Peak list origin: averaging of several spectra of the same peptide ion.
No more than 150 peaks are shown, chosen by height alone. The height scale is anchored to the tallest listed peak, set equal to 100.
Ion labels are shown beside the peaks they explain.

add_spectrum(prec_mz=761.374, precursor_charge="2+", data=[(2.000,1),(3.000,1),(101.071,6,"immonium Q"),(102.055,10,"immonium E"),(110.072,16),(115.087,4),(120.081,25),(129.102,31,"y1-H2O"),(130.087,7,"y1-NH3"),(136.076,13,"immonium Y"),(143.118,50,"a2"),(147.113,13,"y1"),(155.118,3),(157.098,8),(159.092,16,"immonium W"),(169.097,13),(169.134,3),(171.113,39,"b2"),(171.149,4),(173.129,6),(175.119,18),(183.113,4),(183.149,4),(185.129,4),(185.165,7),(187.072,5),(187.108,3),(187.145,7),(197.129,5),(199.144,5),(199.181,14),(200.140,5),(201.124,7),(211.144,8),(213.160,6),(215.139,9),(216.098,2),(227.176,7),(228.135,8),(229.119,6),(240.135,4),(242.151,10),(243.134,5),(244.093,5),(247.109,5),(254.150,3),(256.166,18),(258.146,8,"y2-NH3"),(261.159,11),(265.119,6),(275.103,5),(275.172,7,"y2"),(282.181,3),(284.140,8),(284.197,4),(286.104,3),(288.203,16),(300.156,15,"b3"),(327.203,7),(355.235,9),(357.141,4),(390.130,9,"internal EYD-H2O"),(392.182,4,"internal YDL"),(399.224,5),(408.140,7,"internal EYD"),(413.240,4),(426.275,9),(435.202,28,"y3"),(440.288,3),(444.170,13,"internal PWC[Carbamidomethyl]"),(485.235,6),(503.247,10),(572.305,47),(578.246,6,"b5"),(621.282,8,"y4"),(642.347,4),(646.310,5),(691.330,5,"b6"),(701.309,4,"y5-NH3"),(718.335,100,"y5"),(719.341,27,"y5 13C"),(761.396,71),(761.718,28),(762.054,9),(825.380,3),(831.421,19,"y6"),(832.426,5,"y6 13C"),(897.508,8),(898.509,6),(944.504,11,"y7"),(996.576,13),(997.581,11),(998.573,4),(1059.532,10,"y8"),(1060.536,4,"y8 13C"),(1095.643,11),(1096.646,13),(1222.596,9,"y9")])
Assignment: GIEYDLLPWC[Carbamidomethyl]QK
Confidence in the match: 99%
Molecular formula: C70H104N16O20S

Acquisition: The sample under study is from Escherichia coli. For these spectra the fragmentation method was HCD.